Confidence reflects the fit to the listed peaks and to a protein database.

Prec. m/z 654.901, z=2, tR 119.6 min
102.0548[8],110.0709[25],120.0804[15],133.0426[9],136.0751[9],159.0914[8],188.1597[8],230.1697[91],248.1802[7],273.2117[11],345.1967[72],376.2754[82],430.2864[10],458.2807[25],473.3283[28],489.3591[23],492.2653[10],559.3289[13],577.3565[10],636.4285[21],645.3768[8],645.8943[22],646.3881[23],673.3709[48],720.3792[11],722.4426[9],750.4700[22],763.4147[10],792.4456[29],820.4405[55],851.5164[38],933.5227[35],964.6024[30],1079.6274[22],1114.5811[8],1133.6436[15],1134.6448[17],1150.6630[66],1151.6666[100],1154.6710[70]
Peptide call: (+229.16)-DLTNFLK(+229.16) - 0.99
Formula: C55[13C]8H103N11[15N]2O16
Calculated monoisotopic mass: 1307.7855 Da
Backbone bonds with an ion: 6 of 6
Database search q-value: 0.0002
Protein's organism: Felis catus
Precursor neutral mass: 1307.787 Da
Residues the ladder does not order: none
Assignments: 230.1697 is tag ion, 376.2754 is y1, 345.1967 is b1, 820.4405 is b5, 673.3709 is b4, 851.5164 is y5, 933.5227 is b6, 964.6024 is y6, 792.4456 is a5, 458.2807 is b2, 646.3881 is precursor-NH3²⁺, 489.3591 is y2, 750.4700 is y4, 645.8943 is precursor-H2O²⁺, 636.4285 is y3, 120.0804 is F immonium, 559.3289 is b3, 430.2864 is a2, 645.3768 is a4

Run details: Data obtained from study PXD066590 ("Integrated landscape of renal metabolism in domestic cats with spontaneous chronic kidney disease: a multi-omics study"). Sample from Felis catus. Experimental condition: material: kidney medulla. Enzymatic digestion was performed using trypsin. Run on Orbitrap Fusion Lumos.